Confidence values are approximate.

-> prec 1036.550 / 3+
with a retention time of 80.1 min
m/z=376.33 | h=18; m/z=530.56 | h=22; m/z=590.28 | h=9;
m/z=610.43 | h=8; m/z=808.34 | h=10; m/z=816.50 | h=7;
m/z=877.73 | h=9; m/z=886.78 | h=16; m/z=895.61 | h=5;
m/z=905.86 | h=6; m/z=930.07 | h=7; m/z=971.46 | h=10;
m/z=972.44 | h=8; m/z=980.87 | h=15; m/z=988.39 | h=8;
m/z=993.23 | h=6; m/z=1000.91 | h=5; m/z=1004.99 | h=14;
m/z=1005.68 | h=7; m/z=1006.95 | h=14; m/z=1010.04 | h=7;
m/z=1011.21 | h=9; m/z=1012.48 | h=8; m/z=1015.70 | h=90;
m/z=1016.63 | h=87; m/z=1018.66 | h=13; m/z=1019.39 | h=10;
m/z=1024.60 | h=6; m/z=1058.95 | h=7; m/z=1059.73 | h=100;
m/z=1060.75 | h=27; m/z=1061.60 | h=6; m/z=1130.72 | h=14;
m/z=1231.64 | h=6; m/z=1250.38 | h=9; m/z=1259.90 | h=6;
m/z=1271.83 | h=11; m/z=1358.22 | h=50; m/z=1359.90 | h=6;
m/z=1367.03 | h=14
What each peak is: 376.33 y(1)+, 530.56 y(8)++, 590.28 y(3)+, 808.34 b(13)++, 816.50 b(6)+, 886.78 b(15)-H2O++, 895.61 b(15)++, 930.07 b(16)-H2O++, 1015.70 a(8)+, 1059.73 y(8)+, 1060.75 y(8)+ isotope, 1130.72 y(9)+, 1231.64 y(10)+, 1259.90 b(23)++, 1271.83 b(10)+, 1367.03 b(25)++
Candidates, best first:
#1 [+229.1629]-LTAEATGK[+42.0106]DLSQESSSTAPGSEVTIK[+229.1629] (0.90)
Formula: C126[13C]8H225N31[15N]2O50 | Monoisotopic mass: 3106.6287 Da | Matched intensity: 53% | Bonds covered: 9 of 25 | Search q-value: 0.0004 | Species: Homo sapiens | Measured neutral mass: 3106.628 Da

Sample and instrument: The biological material was derived from Homo sapiens. Experimental condition: material: cells; health: high grade serous ovarian cancer; extract: acetyl-lysine peptide enrichment (acetylome); multiplexed conditions: cell line pairs (platinum-sensitive and resistant), carboplatin 8 h, 24 h or vehicle, plus bridge channel. Digestion: trypsin. Run on Orbitrap Fusion, fragmented with CID. Fragment m/z values are accurate only to about 0.5.